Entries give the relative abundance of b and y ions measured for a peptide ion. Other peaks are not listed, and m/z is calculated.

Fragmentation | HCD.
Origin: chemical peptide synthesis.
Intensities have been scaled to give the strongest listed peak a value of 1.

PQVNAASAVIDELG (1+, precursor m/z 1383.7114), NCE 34
1. 226.119 1.000 = b2
2. 325.187 0.800 = b3
3. 439.230 0.470 = b4
4. 510.267 0.470 = b5
5. 581.304 0.300 = b6
6. 668.336 0.140 = b7
7. 739.373 0.270 = b8
8. 838.442 0.210 = b9

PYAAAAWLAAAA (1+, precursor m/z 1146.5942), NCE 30
1. 261.123 0.140 = b2
2. 332.160 0.490 = b3
3. 403.198 0.680 = b4
4. 474.235 0.670 = b5
5. 545.272 1.000 = b6
6. 731.351 0.270 = b7
7. 844.435 0.180 = b8
8. 915.472 0.320 = b9
9. 986.509 0.090 = b10

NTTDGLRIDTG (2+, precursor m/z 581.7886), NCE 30
1. 177.087 0.220 = y2
2. 216.098 0.550 = b2
3. 292.114 0.020 = y3
4. 317.146 0.020 = b3
5. 405.198 0.010 = y4
6. 432.173 0.020 = b4
7. 474.243 0.020 = y9²⁺
8. 493.749 0.040 = b9²⁺
9. 524.767 0.030 = y10²⁺
10. 544.273 0.030 = b10²⁺
11. 561.299 0.200 = y5
12. 674.383 0.060 = y6
13. 731.405 0.470 = y7
14. 758.379 0.050 = b7
15. 846.432 0.570 = y8
16. 871.463 0.030 = b8
17. 947.479 1.000 = y9
18. 986.490 0.070 = b9
19. 1048.527 0.030 = y10

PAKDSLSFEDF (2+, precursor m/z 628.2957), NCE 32
1. 166.086 1.000 = y1
2. 169.097 0.110 = b2
3. 281.113 0.530 = y2
4. 297.192 0.150 = b3
5. 410.156 0.070 = y3
6. 412.219 0.110 = b4
7. 423.721 0.090 = b8²⁺
8. 488.243 0.120 = b9²⁺
9. 499.251 0.130 = b5
10. 545.756 0.370 = b10²⁺
11. 612.335 0.250 = b6
12. 699.367 0.360 = b7
13. 846.436 0.270 = b8
14. 975.478 0.190 = b9
15. 1090.505 0.250 = b10

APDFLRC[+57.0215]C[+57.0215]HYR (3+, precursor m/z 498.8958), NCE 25
1. 169.097 0.075 = b2
2. 284.124 0.050 = b3
3. 476.205 0.050 = y6²⁺
4. 532.747 0.100 = y7²⁺
5. 606.282 0.300 = y8²⁺
6. 663.795 1.000 = y9²⁺
7. 712.322 0.425 = y10²⁺

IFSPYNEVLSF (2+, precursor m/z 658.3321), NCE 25
1. 166.086 0.660 = y1
2. 253.118 1.000 = y2
3. 261.160 0.160 = b2
4. 348.192 0.090 = b3
5. 366.202 0.100 = y3
6. 594.313 0.020 = y5
7. 608.308 0.020 = b5
8. 722.351 0.040 = b6
9. 851.393 0.180 = b7
10. 950.462 0.390 = b8
11. 968.472 0.060 = y8
12. 1055.504 0.040 = y9
13. 1063.546 0.190 = b9
14. 1150.578 0.050 = b10

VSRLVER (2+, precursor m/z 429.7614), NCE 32
1. 175.119 1.000 = y1
2. 187.108 0.100 = b2
3. 304.162 0.050 = y2
4. 343.209 0.060 = b3
5. 380.227 0.040 = y6²⁺
6. 403.230 0.040 = y3
7. 456.293 0.210 = b4
8. 516.314 0.030 = y4
9. 555.361 0.280 = b5
10. 684.404 0.320 = b6
11. 759.447 0.260 = y6

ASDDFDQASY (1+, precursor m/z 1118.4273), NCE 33
1. 159.076 0.350 = b2
2. 182.081 0.170 = y1
3. 269.113 0.250 = y2
4. 274.103 0.240 = b3
5. 340.150 0.060 = y3
6. 389.130 1.000 = b4
7. 468.209 0.040 = y4
8. 536.199 0.500 = b5
9. 651.226 0.460 = b6
10. 779.284 0.230 = b7
11. 850.321 0.170 = b8

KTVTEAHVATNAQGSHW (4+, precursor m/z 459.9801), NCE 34
1. 205.097 0.080 = y1
2. 230.150 0.070 = b2
3. 243.608 0.040 = y4²⁺
4. 307.638 0.040 = y5²⁺
5. 329.218 0.070 = b3
6. 342.156 0.460 = y2
7. 343.156 0.120 = y6²⁺
8. 346.857 0.020 = b10³⁺
9. 384.206 0.650 = b7²⁺
10. 429.188 0.160 = y3
11. 430.266 0.030 = b4
12. 433.740 0.440 = b8²⁺
13. 451.237 0.020 = b13³⁺
14. 469.259 0.750 = b9²⁺
15. 486.210 1.000 = y4
16. 519.783 0.420 = b10²⁺
17. 576.804 0.430 = b11²⁺
18. 612.323 0.250 = b12²⁺
19. 614.268 0.090 = y5
20. 630.346 0.090 = b6
21. 685.305 0.030 = y6
22. 767.405 0.180 = b7
23. 866.473 0.070 = b8
24. 937.510 0.030 = b9
25. 1038.558 0.010 = b10

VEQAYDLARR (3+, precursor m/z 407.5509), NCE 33
1. 175.119 1.000 = y1
2. 229.118 0.130 = b2
3. 258.174 0.450 = y4²⁺
4. 315.688 0.130 = y5²⁺
5. 397.219 0.240 = y6²⁺
6. 432.738 0.450 = y7²⁺
7. 496.767 0.580 = y8²⁺
8. 515.341 0.200 = y4
9. 561.289 0.680 = y9²⁺
10. 630.368 0.140 = y5